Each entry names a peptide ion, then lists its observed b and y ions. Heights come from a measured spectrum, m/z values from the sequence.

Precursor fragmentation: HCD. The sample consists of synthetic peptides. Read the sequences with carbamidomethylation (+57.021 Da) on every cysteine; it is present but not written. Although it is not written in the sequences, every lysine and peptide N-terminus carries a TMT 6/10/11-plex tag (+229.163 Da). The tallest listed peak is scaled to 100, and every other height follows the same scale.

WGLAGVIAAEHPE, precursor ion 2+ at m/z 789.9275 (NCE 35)
245.113 100 y2
382.172 22 y3
416.250 13 b1
473.271 8 b2
511.215 3 y4
582.252 3 y5
586.355 18 b3
653.289 4 y6
657.392 18 b4
667.875 22 b11²⁺
714.414 33 b5
716.401 2 b12²⁺
766.373 1 y7
813.482 70 b6
922.463 1 y9
926.566 30 b7
993.500 1 y10
997.603 28 b8
1068.640 25 b9
1163.605 2 y12
1197.683 49 b10
1334.742 3 b11

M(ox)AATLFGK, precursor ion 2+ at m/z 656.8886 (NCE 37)
376.276 34 y1
377.206 28 b1
433.297 83 y2
448.243 15 b2
519.280 14 b3
580.366 100 y3
620.328 14 b4
693.450 66 y4
733.412 12 b5
794.497 55 y5
865.534 49 y6
880.480 6 b6
936.572 65 y7

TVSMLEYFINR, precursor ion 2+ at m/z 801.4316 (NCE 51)
175.119 70 y1
289.162 14 y2
331.218 77 b1
402.246 4 y3
430.286 44 b2
517.318 100 b3
549.314 5 y4
648.359 82 b4
712.378 6 y5
761.443 36 b5
890.485 25 b6

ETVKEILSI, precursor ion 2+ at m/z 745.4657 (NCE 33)
219.134 4 y2
332.218 1 y3
359.213 11 b1
458.797 8 b4²⁺
460.260 5 b2
523.318 45 b5²⁺
559.329 4 b3
566.363 5 y8²⁺
579.860 76 b6²⁺
636.402 100 b7²⁺
679.918 46 b8²⁺
931.603 2 y6
1030.671 2 y7
1045.629 2 b5
1131.719 4 y8
1158.714 1 b6

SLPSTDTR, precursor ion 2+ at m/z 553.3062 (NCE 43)
175.119 31 y1
276.167 100 y2
317.202 52 b1
391.194 1 y3
430.286 31 b2
527.339 1 b3
579.273 1 y5
614.371 5 b4
676.326 5 y6
715.419 1 b5
789.410 1 y7
830.446 5 b6

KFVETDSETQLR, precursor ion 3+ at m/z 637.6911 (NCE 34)
175.119 52 y1
288.203 5 y2
294.218 24 b1²⁺
367.752 39 b2²⁺
416.262 4 y3
417.286 44 b3²⁺
481.807 54 b4²⁺
517.309 30 y4
532.331 18 b5²⁺
587.428 4 b1
589.845 100 b6²⁺
633.361 33 b7²⁺
646.352 5 y5
697.882 52 b8²⁺
733.384 55 y6
748.406 24 b9²⁺
812.435 21 b10²⁺
833.565 2 b3
848.411 13 y7
868.977 11 b11²⁺
949.458 22 y8
962.608 3 b4
1078.501 24 y9
1177.570 6 y10
1324.638 7 y11

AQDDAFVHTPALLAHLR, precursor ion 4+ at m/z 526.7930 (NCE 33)
175.119 13 y1
213.135 24 y3²⁺
248.653 15 y4²⁺
288.203 17 y2
301.207 5 b1
305.195 14 y5²⁺
361.737 3 y6²⁺
376.893 12 y10³⁺
397.256 2 y7²⁺
409.916 4 y11³⁺
425.262 47 y3
429.266 9 b2
445.782 14 y8²⁺
458.938 2 y12³⁺
482.617 5 y13³⁺
496.299 100 y4
544.293 14 b3
557.280 26 b8²⁺
564.835 9 y10²⁺
607.804 48 b9²⁺
609.383 36 y5
614.370 2 y11²⁺
656.330 4 b10²⁺
659.320 39 b4
687.904 2 y12²⁺
691.849 48 b11²⁺
722.467 10 y6
730.357 34 b5
748.391 21 b12²⁺
793.504 5 y7
804.933 3 b13²⁺
840.451 2 b14²⁺
877.425 25 b6
890.557 29 y8
976.494 16 b7
991.605 6 y9
1113.553 2 b8
1214.600 2 b9

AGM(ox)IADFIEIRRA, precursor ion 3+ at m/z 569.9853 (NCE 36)
120.081 19 imm. F
246.156 4 y2
258.174 24 y4²⁺
301.207 5 b1
322.696 1 y5²⁺
358.229 6 b2
379.238 2 y6²⁺
452.772 100 y7²⁺
505.264 13 b3
510.285 4 y8²⁺
515.341 2 y4
545.804 3 y9²⁺
602.346 6 y10²⁺
618.348 6 b4
644.384 3 y5
689.385 1 b5
757.468 1 y6
804.412 8 b6
904.536 2 y7
951.481 2 b7

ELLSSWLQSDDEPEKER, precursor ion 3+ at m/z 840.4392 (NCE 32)
175.119 27 y1
304.162 3 y2
331.213 28 y3²⁺
359.213 29 b1
395.735 1 y4²⁺
444.261 76 y5²⁺
472.297 24 b2
508.782 100 y6²⁺
566.296 55 y7²⁺
585.381 24 b3
623.809 3 y8²⁺
661.419 4 y3
667.325 8 y9²⁺
672.413 17 b4
731.355 7 y10²⁺
759.445 30 b5
787.897 8 y11²⁺
790.462 2 y4
880.936 4 y12²⁺
887.515 14 y5
924.452 3 y13²⁺
945.524 17 b6
967.968 8 y14²⁺
1016.557 7 y6
1024.510 4 y15²⁺
1058.608 12 b7
1081.052 5 y16²⁺
1131.584 4 y7
1173.099 9 b16²⁺
1186.667 4 b8
1246.611 3 y8
1273.699 1 b9
1333.643 8 y9
1388.726 6 b10
1461.702 4 y10
1503.753 9 b11
1574.786 2 y11
1632.795 3 b12